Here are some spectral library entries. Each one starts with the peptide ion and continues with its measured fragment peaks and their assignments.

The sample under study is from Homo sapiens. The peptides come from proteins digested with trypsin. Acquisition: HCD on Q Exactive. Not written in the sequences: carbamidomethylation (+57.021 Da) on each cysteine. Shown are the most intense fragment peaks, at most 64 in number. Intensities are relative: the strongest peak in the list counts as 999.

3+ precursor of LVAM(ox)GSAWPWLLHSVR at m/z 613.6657
110.07 88 Imm-H
120.08 213
129.10 138
130.07 39
136.08 62
138.06 125
143.12 38
159.09 128 Imm-W
169.10 37
174.78 32
175.12 80 y1
178.60 31
183.15 40
185.17 253 a2
187.15 565
187.17 38
213.16 110 b2
215.14 182
227.27 44
233.17 48
250.54 38
272.16 174
286.34 39
343.23 42
357.07 62
358.07 38
359.06 41
385.21 52
397.51 37
492.35 39
498.28 111 y4
504.30 160 y8²⁺
531.33 193
597.85 45
611.37 93 y5
630.40 161
676.38 38 y11²⁺
688.36 76
703.37 55
724.44 88 y6
743.48 124
858.51 551
902.52 59
910.53 79 y7
957.59 76
1007.58 370 y8
1014.60 999
1193.66 48 y9
Confidence in the match: very strong

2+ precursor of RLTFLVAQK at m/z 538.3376
129.07 34
129.10 557 y1-H2O
130.09 287 y1-NH3
136.08 26
147.11 522 y1
149.05 31
157.11 31
171.11 26 internal VA
173.13 39
183.08 43
183.11 27
200.10 122 internal AQ
201.13 30
213.13 38
215.14 38 internal LT
216.10 38
239.15 53
240.13 148
257.16 188 y2-H2O
258.15 325 y2-NH3
275.17 147 y2
282.06 28
283.05 32
299.06 47
301.06 53
311.17 125
316.20 36 b5²⁺
329.19 74 y3-NH3
346.21 226 y3
365.74 64 b6²⁺
401.26 37 b7²⁺
417.04 51
445.28 54 y4
518.31 168 b4
529.82 312 precursor-NH3²⁺
603.40 107 a5
614.37 48 b5-NH3
615.39 25
631.40 700 b5
646.36 159
647.36 178
702.47 389 a6
713.44 54 b6-NH3
714.46 30
729.48 49
730.47 899 b6
745.43 36
746.44 38
757.51 26
773.51 400 a7
784.48 53 b7-NH3
785.50 29
801.50 999 b7
806.48 30 y7
818.53 79
874.50 35
885.54 25
901.57 291 a8
919.56 25
929.56 506 b8
931.55 47
946.59 42
947.58 97
961.53 58
Confidence in the match: very strong

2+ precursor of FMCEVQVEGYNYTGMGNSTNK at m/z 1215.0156
133.04 342 Imm-C(cam)
136.84 159
240.26 165
251.53 172
279.12 222 b2
290.08 521 internal CE
389.15 445 internal CEV
439.15 657 b3
449.24 238 y4
477.19 246
517.21 197 internal CEVQ
520.20 205 internal MCEV
568.19 467 b4
620.31 571 y6
649.25 192 b5-H2O
808.37 761 y8
894.40 266 b7
909.42 634 y9
1037.43 196
1072.48 329 y10
1186.51 657 y11
1349.57 249 y12
1406.60 999 y13
1518.62 273 y14-NH3
1535.65 884 y14
1536.64 478
1634.71 689 y15
1745.77 324 y16-NH3
1762.79 338 y16
Confidence in the match: very strong

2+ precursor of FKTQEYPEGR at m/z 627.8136
110.07 92
117.47 84
120.08 154 Imm-F
129.10 999
136.08 333 Imm-Y
164.90 98
175.12 302 y1
276.17 244 b2
351.21 115
437.92 89
458.24 210 y4
490.88 95
554.28 118 y9²⁺
609.29 118
610.37 372
611.36 273
618.81 133 precursor-H2O²⁺
621.30 169 y5
727.49 90
750.35 184 y6
878.41 212 y7
879.40 96
961.46 118
962.45 124
963.45 161
979.46 811 y8
1091.51 146
Confidence in the match: very strong